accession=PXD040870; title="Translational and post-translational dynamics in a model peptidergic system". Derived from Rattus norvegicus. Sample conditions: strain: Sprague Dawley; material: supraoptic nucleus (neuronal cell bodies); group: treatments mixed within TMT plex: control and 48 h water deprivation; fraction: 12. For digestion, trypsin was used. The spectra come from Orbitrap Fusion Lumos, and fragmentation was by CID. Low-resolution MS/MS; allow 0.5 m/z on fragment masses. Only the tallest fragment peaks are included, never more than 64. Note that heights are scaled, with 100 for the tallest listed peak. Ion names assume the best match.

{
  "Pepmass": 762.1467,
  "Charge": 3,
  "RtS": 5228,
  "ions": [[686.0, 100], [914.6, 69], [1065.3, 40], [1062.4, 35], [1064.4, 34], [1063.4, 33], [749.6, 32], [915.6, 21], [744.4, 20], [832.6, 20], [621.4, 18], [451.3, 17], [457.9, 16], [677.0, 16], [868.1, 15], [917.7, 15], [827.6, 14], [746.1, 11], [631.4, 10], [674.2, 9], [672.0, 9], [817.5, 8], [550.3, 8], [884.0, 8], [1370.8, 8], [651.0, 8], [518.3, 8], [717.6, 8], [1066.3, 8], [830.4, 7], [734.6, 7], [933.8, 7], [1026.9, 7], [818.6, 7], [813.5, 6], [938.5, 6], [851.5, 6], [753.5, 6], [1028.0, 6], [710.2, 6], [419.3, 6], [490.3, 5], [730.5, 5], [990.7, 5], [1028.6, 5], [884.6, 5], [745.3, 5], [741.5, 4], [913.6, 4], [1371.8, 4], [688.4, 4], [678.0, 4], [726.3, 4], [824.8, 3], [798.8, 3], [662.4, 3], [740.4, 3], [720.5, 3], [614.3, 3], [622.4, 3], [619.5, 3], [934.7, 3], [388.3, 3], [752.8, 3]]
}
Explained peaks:
mz,ion
451.3,y_1 +K[TMTpro]
550.3,y_2 +V
621.4,y_3 +A
720.5,y_4 +V
817.5,y_5 +P
914.6,y_6 +P
457.9,y_6++
674.2,y_7++ +K[TMTpro]
717.6,y_8++ +S
827.6,y_10++ +GY
884.0,y_11++ +L
933.8,y_12++ +V
419.3,b_1 +[TMTpro]-N
518.3,b_2 +V
631.4,b_3 +L
688.4,b_4 +G
851.5,b_5 +Y
938.5,b_6 +S
1370.8,b_7 +K[TMTpro]
686.0,b_7++
734.6,b_8++ +P
832.6,b_10++ +PV
868.1,b_11++ +A
917.7,b_12++ +V
677.0,b_7-H2O++
490.3,a_2
622.4,y_3 isotope
915.6,y_6 isotope
1371.8,b_7 isotope
Peptide matches:
1) [TMTpro]-NVLGYSK[TMTpro]PPVAVK[TMTpro] - 99%
Share of listed intensity explained: 56%
Bonds covered: 12 of 12
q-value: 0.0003
Measured neutral mass: 2283.418 Da
Order not fixed by the main ion series: none